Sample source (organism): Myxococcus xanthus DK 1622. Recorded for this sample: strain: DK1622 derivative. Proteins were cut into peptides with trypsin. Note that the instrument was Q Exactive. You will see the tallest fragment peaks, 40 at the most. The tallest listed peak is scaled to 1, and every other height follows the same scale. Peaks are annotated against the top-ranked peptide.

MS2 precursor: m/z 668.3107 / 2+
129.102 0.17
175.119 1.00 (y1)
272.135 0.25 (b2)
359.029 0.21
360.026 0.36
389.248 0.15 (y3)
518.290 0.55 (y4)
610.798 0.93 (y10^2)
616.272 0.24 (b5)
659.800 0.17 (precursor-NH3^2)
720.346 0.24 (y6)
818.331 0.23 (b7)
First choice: DRQTDSDETIR (99%)
Modified residues: none
Mass error: +0.5 ppm
Matched intensity: 84%
Taxon: Myxococcus xanthus
Order not shown by the fragments: Q3-D5, S6-D7, T9-I10